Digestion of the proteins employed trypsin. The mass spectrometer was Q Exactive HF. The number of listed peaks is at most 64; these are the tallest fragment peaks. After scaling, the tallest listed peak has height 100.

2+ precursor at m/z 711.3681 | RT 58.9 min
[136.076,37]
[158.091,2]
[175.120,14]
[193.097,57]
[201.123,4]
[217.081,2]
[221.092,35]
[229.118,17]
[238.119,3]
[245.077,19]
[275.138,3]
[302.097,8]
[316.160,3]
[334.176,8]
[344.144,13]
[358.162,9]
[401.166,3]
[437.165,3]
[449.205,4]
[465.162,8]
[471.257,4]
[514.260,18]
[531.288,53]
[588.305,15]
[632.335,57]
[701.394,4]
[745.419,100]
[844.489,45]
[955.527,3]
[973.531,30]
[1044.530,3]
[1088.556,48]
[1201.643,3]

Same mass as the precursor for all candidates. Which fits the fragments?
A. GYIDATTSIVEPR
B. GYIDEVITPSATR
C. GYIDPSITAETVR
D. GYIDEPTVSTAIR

Answer: B
How many b and y ions match? 7 for A, 11 for B, 7 for C and 8 for D.

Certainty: almost certain, 99%
Fragment assignments: 175.120 [y1], 531.288 [y5], 632.335 [y6], 745.419 [y7], 844.489 [y8], 973.531 [y9], 1088.556 [y10], 1201.643 [y11], 221.092 [b2], 334.176 [b3], 449.205 [b4], 158.091 [y1-NH3], 514.260 [y5-NH3], 955.527 [y9-H2O], 193.097 [a2], 201.123 [int(ID-CO)], 217.081 [int(DE-CO)], 229.118 [int(ID)], 245.077 [int(DE)], 344.144 [int(DEV)], 358.162 [int(IDE)], 136.076 [imm(Y)]